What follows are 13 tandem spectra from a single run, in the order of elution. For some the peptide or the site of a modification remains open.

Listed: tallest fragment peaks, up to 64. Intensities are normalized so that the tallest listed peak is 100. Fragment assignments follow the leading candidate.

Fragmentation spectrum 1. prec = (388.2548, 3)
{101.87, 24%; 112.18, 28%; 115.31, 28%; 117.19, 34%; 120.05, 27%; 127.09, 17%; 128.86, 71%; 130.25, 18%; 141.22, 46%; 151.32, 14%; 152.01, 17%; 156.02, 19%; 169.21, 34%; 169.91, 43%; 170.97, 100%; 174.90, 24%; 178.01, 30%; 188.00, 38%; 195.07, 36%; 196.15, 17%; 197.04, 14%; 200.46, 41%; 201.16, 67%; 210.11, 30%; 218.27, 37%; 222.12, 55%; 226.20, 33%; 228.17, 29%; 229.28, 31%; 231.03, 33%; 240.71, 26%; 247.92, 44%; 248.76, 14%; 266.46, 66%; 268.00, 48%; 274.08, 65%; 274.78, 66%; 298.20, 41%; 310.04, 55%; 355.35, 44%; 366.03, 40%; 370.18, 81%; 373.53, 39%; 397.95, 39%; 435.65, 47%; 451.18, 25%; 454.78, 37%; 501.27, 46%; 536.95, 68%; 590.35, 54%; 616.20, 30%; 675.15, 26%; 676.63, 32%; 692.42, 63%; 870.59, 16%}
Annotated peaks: nothing assigned
Likeliest peptide: no reliable match

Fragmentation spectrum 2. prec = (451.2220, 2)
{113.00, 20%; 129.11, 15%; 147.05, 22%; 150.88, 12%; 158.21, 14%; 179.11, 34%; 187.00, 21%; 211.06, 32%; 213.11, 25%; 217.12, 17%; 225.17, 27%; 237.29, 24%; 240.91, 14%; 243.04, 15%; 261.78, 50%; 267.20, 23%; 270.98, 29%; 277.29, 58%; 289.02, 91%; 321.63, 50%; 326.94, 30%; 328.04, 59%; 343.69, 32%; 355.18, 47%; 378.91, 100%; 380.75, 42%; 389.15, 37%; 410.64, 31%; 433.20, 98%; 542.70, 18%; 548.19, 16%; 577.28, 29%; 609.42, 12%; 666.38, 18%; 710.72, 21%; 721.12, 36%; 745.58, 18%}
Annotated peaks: nothing assigned
Likeliest peptide: unknown

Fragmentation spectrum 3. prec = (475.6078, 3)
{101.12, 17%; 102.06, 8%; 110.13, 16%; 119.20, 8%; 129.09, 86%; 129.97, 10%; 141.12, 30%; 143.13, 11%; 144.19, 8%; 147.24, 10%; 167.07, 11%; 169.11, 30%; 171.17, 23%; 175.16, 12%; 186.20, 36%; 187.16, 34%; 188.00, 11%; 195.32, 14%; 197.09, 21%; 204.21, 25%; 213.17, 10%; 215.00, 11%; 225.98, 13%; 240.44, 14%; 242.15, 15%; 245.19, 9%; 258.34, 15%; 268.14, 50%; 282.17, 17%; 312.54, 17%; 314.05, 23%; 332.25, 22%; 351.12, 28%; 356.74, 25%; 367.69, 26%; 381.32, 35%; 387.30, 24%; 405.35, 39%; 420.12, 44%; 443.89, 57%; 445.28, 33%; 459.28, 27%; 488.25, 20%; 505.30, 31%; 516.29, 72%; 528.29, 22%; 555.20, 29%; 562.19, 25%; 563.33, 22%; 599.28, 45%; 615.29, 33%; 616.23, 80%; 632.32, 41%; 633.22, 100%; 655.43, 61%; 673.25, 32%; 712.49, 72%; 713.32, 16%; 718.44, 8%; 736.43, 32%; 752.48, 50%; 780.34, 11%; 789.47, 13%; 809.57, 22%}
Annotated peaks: {"175.16": "y(1) +R", "516.29": "y(4) +LVE", "615.29": "y(5) +V", "712.49": "y(6) +P", "505.30": "y(9)^2+ +LPS", "258.34": "b(3) +VSA", "314.05": "b(7)^2+", "169.11": "b(2)-18"}
Likeliest peptide: VSAASLPSPVLVER
Posterior probability: 0.90
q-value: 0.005

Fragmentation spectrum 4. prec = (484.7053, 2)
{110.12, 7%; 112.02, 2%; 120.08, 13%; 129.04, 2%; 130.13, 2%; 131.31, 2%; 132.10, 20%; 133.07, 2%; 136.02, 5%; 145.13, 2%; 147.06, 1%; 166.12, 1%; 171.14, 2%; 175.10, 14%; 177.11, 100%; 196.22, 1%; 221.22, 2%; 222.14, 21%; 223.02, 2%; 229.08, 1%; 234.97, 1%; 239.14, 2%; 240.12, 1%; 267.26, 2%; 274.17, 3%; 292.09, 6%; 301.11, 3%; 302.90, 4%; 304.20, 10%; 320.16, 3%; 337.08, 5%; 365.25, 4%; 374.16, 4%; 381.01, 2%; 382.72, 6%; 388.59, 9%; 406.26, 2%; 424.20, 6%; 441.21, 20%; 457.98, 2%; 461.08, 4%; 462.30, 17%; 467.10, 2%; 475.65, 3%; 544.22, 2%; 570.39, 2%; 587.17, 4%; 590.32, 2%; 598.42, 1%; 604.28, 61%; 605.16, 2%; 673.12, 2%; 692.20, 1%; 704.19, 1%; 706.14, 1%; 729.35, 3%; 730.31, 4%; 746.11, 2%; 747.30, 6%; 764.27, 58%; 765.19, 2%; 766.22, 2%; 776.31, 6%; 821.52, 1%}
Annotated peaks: nothing assigned
Likeliest peptide: no peptide assigned

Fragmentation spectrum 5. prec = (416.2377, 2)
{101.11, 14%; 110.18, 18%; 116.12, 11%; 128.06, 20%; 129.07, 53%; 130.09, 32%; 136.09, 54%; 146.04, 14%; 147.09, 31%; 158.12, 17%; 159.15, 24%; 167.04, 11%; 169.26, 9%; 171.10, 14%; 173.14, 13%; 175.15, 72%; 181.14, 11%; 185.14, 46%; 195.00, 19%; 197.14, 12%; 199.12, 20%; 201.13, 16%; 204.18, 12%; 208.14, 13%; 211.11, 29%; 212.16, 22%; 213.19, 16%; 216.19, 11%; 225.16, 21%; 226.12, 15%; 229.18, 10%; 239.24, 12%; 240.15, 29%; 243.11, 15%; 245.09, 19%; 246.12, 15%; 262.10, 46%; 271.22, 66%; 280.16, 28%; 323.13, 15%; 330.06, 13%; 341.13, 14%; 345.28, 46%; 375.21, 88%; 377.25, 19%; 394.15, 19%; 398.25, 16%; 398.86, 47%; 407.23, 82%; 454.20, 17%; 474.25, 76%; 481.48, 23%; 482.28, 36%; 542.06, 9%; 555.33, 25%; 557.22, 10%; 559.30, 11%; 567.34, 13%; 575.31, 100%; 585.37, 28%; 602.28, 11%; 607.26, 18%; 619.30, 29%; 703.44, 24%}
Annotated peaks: {"175.15": "y(1) +R", "262.10": "y(2) +S", "375.21": "y(3) +L", "474.25": "y(4) +V", "575.31": "y(5) +T", "703.44": "y(6) +Q", "245.09": "y(2)-17", "240.15": "b(2)-17", "341.13": "b(3)-17", "101.11": "a(1)", "229.18": "a(2)", "330.06": "a(3)", "407.23": "prec-18^2+"}
Likeliest peptide: QQTVLSR
Posterior probability: 0.98
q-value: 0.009

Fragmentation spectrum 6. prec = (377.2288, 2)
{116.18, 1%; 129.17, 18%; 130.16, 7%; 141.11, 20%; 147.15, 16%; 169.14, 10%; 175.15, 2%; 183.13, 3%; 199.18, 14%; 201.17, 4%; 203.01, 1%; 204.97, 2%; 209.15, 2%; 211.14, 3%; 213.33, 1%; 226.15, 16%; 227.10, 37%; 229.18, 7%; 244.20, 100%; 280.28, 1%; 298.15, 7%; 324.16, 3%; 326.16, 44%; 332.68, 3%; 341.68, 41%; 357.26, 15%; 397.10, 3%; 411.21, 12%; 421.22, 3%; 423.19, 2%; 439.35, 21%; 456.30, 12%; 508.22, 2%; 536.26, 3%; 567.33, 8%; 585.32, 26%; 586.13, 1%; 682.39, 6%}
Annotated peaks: {"147.15": "y(1) +K", "244.20": "y(2) +P", "357.26": "y(3) +L", "456.30": "y(4) +V", "585.32": "y(5) +E", "682.39": "y(6) +P", "341.68": "y(6)^2+", "169.14": "b(2) +AP", "298.15": "b(3) +E", "397.10": "b(4) +V", "129.17": "y(1)-18", "226.15": "y(2)-18", "227.10": "y(2)-17", "439.35": "y(4)-17", "567.33": "y(5)-18", "332.68": "y(6)-18^2+", "141.11": "a(2)", "586.13": "y(5) M+1"}
Likeliest peptide: APEVLPK
Posterior probability: 0.90

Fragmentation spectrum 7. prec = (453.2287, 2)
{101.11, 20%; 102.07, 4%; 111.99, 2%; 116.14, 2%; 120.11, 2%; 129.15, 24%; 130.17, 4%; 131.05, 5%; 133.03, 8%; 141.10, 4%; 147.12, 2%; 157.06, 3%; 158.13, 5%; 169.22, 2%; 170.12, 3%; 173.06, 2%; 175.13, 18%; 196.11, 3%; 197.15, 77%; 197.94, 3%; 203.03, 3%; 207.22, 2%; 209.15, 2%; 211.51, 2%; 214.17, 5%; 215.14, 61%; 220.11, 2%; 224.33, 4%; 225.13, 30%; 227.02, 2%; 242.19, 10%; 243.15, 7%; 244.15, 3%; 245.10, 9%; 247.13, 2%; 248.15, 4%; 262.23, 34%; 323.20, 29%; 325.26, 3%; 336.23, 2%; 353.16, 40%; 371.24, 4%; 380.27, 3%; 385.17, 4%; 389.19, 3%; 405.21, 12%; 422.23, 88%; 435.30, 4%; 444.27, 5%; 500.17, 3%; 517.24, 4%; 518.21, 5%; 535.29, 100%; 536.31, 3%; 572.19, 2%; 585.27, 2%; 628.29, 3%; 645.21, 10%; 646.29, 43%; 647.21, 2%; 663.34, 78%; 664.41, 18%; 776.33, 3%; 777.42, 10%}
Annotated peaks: {"175.13": "y(1) +R", "262.23": "y(2) +S", "422.23": "y(3) +C(+57.02)", "535.29": "y(4) +L", "663.34": "y(5) +Q", "776.33": "y(6) +L", "371.24": "b(3) +ELQ", "157.06": "y(1)-18", "158.13": "y(1)-17", "245.10": "y(2)-17", "405.21": "y(3)-17", "517.24": "y(4)-18", "518.21": "y(4)-17", "646.29": "y(5)-17", "323.20": "y(5)-18^2+", "225.13": "b(2)-18", "353.16": "b(3)-18", "215.14": "a(2)", "444.27": "prec-18^2+", "536.31": "y(4) M+1", "647.21": "y(5)-17 M+1", "664.41": "y(5) M+1"}
Likeliest peptide: ELQLC(+57.02)SR
Posterior probability: 0.50
Competing matches: EIQLC(+57.02)SR [0.50]

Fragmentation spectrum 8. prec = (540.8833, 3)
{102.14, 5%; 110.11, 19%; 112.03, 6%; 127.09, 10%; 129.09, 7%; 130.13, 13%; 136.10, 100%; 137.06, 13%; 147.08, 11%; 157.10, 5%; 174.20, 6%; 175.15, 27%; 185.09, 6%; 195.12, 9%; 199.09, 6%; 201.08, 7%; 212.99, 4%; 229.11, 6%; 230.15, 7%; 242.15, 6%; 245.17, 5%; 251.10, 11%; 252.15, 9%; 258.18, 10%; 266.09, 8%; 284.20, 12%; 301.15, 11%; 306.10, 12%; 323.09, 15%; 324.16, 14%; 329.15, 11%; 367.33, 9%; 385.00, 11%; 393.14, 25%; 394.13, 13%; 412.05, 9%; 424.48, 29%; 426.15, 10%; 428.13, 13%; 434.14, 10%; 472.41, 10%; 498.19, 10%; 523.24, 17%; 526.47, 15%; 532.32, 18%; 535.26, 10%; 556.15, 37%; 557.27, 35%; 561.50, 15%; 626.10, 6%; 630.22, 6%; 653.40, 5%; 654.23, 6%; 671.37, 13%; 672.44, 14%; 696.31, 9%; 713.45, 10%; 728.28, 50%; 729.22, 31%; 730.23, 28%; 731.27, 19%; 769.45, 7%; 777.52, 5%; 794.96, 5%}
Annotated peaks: nothing assigned
Likeliest peptide: no reliable match

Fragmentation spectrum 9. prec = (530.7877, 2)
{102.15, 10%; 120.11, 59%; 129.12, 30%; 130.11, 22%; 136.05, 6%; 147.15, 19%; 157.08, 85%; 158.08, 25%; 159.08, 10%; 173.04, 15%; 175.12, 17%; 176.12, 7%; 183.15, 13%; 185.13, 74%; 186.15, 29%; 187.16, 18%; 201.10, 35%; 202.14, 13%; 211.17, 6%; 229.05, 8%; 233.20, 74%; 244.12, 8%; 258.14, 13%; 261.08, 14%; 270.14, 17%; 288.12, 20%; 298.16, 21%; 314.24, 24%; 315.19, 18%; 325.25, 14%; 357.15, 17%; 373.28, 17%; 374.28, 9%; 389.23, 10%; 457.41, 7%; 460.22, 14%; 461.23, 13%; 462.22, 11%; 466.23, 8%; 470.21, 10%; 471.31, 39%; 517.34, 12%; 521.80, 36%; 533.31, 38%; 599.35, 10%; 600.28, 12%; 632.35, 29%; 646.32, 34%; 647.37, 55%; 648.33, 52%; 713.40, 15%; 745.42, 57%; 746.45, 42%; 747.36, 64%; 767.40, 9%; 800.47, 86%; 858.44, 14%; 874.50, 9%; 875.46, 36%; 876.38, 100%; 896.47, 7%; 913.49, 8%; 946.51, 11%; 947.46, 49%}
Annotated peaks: {"147.15": "y(1) +K", "261.08": "y(2) +N", "389.23": "y(3) +K", "460.22": "y(4) +A", "288.12": "y(5)^2+ +D", "646.32": "y(6) +A", "747.36": "y(7) +T", "876.38": "y(8) +E", "947.46": "y(9) +A", "185.13": "b(2) +IA", "314.24": "b(3) +E", "800.47": "b(8)", "129.12": "y(1)-18", "244.12": "y(2)-17", "858.44": "y(8)-18", "896.47": "b(9)-18", "157.08": "a(2)", "521.80": "prec-18^2+"}
Likeliest peptide: IAETADAKNK
Posterior probability: 0.98
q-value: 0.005

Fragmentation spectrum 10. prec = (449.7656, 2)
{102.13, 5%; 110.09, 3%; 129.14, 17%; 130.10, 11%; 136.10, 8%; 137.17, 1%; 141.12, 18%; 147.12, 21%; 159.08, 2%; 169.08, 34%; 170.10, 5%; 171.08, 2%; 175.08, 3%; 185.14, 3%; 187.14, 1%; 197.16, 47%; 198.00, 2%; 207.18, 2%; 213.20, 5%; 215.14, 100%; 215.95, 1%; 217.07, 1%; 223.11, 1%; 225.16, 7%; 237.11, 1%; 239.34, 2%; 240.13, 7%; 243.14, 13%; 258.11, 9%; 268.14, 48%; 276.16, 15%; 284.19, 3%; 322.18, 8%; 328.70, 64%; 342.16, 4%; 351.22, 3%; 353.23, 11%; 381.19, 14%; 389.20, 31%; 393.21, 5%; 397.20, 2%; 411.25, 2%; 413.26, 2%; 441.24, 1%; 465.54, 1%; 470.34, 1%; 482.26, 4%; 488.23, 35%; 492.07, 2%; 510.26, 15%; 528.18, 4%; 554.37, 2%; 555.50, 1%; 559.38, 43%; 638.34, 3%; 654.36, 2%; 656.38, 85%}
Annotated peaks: {"147.12": "y(1) +K", "276.16": "y(2) +E", "389.20": "y(3) +L", "488.23": "y(4) +V", "559.38": "y(5) +A", "656.38": "y(6) +P", "328.70": "y(6)^2+", "243.14": "b(2) +EL", "411.25": "b(4) +PA", "510.26": "b(5) +V", "129.14": "y(1)-18", "258.11": "y(2)-18", "638.34": "y(6)-18", "225.16": "b(2)-18", "322.18": "b(3)-18", "393.21": "b(4)-18", "102.13": "a(1)", "215.14": "a(2)", "482.26": "a(5)"}
Likeliest peptide: ELPAVLEK
Posterior probability: 0.95
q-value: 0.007

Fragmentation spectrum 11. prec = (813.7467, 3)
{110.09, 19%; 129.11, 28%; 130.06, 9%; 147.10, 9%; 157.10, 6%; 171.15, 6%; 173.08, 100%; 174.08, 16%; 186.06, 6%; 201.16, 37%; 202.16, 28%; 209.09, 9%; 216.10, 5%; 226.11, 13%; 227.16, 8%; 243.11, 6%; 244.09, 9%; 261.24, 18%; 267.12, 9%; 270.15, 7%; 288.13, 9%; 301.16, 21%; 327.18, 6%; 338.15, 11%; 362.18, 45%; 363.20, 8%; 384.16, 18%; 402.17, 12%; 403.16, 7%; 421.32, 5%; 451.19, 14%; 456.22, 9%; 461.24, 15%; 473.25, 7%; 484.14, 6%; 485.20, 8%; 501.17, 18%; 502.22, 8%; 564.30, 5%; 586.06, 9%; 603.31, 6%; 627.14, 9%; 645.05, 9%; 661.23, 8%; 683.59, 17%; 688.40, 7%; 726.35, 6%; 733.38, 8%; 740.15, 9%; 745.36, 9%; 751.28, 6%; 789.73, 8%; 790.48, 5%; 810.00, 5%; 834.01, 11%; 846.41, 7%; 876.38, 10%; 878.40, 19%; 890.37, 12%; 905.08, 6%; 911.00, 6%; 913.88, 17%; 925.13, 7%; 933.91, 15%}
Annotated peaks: {"451.19": "y(3) +EFR", "226.11": "y(3)^2+", "564.30": "y(4) +L", "661.23": "y(5) +P", "473.25": "b(5)", "846.41": "b(14)^2+", "890.37": "b(15)^2+ +S", "157.10": "y(1)-18", "267.12": "b(3)-18", "456.22": "b(5)-17", "129.11": "a(1)", "186.06": "a(2)"}
Likeliest peptide: RGAMGIWKELFC(+57.02)ELSPLEFR
Posterior probability: 0.50

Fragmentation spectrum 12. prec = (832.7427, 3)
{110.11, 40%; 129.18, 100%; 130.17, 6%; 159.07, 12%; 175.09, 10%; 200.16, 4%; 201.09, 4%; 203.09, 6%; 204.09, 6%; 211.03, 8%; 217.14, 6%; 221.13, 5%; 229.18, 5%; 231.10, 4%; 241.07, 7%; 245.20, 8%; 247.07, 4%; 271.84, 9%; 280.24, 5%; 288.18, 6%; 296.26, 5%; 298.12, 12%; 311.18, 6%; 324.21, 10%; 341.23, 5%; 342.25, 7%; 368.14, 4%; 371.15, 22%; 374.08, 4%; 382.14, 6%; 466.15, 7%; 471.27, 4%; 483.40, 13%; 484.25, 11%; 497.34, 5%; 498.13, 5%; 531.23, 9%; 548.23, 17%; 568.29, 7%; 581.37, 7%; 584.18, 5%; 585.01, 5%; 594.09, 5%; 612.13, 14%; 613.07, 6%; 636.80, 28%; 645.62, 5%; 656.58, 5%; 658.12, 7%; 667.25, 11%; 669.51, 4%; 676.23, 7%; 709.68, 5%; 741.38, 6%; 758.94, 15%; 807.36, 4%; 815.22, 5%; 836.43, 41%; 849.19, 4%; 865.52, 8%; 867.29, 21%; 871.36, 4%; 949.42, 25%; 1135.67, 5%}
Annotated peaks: nothing assigned
Likeliest peptide: none found

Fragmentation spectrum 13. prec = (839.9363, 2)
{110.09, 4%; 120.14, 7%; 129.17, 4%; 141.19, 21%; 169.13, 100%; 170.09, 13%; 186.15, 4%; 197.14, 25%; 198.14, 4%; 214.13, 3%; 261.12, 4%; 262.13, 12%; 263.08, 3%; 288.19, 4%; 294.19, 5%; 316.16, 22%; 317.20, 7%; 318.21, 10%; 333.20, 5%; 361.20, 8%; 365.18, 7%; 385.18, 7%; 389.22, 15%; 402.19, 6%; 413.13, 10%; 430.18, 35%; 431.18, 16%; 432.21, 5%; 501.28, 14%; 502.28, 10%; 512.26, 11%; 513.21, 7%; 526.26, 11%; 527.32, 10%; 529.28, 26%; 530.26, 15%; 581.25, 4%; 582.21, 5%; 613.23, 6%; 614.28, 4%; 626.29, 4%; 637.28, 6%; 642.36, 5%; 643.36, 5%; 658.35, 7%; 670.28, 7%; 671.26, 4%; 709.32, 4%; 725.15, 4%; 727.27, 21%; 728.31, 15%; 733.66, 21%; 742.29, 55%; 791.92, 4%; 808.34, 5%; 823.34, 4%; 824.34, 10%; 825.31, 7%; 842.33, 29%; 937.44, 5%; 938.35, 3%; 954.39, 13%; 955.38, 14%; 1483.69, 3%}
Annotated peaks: nothing assigned
Likeliest peptide: no reliable match

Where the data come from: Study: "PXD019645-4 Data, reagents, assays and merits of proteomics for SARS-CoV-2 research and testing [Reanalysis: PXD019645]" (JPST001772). Spectral libraries for DIA and PRM assays of viral proteins were also generated. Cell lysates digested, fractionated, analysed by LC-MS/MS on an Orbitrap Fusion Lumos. Proteins were cut into peptides with trypsin. Acquisition was done on Orbitrap Fusion Lumos. Low-resolution MS/MS; allow 0.5 m/z on fragment masses.